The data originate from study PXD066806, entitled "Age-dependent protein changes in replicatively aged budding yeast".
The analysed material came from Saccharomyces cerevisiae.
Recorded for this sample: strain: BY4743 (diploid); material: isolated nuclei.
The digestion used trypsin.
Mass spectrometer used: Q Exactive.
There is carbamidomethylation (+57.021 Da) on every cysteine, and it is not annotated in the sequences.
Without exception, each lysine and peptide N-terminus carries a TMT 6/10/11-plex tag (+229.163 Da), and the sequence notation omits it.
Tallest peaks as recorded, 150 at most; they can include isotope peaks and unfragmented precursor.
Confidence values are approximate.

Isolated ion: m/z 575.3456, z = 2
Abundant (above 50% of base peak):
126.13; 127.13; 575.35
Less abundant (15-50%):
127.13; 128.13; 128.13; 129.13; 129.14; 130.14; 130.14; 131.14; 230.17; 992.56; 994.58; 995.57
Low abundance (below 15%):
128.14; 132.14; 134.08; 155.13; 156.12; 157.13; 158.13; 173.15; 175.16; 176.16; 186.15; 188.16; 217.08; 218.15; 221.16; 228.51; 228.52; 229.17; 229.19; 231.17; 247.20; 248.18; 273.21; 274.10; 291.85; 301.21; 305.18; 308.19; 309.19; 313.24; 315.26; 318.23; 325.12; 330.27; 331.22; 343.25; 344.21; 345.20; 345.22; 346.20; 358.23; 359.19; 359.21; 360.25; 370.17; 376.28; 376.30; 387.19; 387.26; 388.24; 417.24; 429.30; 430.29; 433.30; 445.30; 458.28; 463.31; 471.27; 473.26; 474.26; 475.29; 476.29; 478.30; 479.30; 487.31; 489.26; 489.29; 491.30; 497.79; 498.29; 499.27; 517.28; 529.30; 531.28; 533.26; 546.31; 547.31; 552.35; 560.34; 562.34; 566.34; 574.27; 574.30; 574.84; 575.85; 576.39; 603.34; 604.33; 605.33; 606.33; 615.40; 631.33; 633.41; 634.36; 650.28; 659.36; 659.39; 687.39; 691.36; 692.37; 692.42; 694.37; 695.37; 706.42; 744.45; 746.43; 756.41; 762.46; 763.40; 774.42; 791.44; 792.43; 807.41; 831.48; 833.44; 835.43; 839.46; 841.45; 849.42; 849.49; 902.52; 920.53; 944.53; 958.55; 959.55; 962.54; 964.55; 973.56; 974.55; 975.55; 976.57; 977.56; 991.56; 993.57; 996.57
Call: ASEGISK, probability 0.95
Mods: only the fixed ones
Mass error: -3.5 ppm
Cleavages seen: 5 of 6
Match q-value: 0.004
Measured neutral mass: 1148.677 Da
Specificity: one end was not made by the enzyme
Order taken from the database: G4-I5
Assigned peaks: 126.13 = tag reporter, 127.13 = tag reporter, 127.13 = tag reporter, 128.13 = tag reporter, 128.13 = tag reporter, 128.14 = tag reporter, 129.13 = tag reporter, 129.14 = tag reporter, 130.14 = tag reporter, 130.14 = tag reporter, 131.14 = tag reporter, 132.14 = tag reporter M+1, 230.17 = intact tag, 231.17 = intact tag M+1, 273.21 = a1, 274.10 = SEG internal, 301.21 = b1, 360.25 = a2, 376.28 = y1, 387.19 = SEGI internal, 388.24 = b2, 445.30 = y2-H2O, 463.31 = y2, 489.29 = a3, 499.27 = b3-H2O, 517.28 = b3, 566.34 = parent-H2O²⁺, 575.35 = parent²⁺, 575.85 = parent²⁺ M+1, 615.40 = y4-H2O, 633.41 = y4, 659.39 = a5, 687.39 = b5, 744.45 = y5-H2O, 746.43 = a6, 756.41 = b6-H2O, 762.46 = y5, 774.42 = b6, 831.48 = y6-H2O, 849.49 = y6